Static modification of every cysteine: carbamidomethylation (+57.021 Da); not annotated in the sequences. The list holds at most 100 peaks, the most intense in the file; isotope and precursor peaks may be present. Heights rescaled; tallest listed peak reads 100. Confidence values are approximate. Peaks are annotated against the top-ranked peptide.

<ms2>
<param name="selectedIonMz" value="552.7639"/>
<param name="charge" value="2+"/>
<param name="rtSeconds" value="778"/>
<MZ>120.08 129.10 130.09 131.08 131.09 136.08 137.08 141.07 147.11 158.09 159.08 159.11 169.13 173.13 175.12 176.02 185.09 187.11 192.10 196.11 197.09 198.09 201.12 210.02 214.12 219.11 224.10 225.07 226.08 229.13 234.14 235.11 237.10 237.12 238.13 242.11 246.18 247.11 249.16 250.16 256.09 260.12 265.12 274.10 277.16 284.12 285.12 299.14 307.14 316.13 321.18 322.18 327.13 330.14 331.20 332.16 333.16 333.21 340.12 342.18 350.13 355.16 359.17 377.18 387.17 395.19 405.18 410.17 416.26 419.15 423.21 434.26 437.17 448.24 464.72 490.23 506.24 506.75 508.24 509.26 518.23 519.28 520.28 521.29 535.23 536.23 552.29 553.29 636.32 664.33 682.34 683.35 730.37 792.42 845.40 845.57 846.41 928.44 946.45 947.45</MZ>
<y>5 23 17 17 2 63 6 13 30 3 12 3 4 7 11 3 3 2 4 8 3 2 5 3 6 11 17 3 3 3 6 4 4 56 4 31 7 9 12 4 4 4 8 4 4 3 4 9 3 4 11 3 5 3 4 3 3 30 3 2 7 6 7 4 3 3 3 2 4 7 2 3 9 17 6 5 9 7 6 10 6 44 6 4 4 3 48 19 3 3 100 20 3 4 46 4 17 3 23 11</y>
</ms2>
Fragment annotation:
| m/z | ion |
|---|---|
| 129.10 | y1-18 |
| 130.09 | y1-17 |
| 131.08 | a2 |
| 131.09 | y1-17 isotope |
| 136.08 | imm(Y) |
| 137.08 | imm(Y) isotope |
| 141.07 | b2-18 |
| 147.11 | y1 |
| 159.08 | b2 |
| 159.11 | internal SV-28 |
| 187.11 | internal SV |
| 235.11 | internal YA |
| 237.12 | internal TY-28 |
| 238.13 | internal TY-28 isotope |
| 242.11 | b3-18 |
| 246.18 | y2 |
| 247.11 | internal TY-18 |
| 256.09 | internal ADS-18 |
| 260.12 | b3 |
| 265.12 | internal TY |
| 274.10 | internal ADS |
| 299.14 | internal YY-28 |
| 327.13 | internal YY |
| 333.16 | y6-17^2+ |
| 333.21 | y3 |
| 350.13 | internal YAD |
| 405.18 | b4-18 |
| 423.21 | y7^2+ |
| 437.17 | internal YADS |
| 448.24 | y4 |
| 464.72 | y8-18^2+ |
| 519.28 | y5 |
| 520.28 | y5 isotope |
| 664.33 | y6-18 |
| 682.34 | y6 |
| 683.35 | y6 isotope |
| 845.40 | y7 |
| 846.41 | y7 isotope |
| 928.44 | y8-18 |
| 946.45 | y8 |
| 947.45 | y8 isotope |
Candidate sequences:
- GTTYYADSVK: near certain, 99%
Chemical formula: C49H73N11O18
Calculated mass: 1103.5135 Da
Precursor error: -0.2 ppm
Share of listed intensity explained: 66%
Bonds covered: 8 of 9
Species: Homo sapiens
Specificity: one end was not made by the enzyme
Order not fixed by the main ion series: G1-T2

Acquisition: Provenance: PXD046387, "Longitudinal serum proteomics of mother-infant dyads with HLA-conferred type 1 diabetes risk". The sample analysed here came from Homo sapiens. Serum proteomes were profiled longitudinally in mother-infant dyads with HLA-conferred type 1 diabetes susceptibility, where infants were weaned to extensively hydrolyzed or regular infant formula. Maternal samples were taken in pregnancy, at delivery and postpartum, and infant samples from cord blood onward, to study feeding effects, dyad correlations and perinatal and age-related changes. Conditions of this sample: material: cord blood serum; clinical group: HLA-conferred type 1 diabetes risk; time: birth. Proteins were cut into peptides with trypsin. Note that the data were acquired on Q Exactive HF with HCD fragmentation.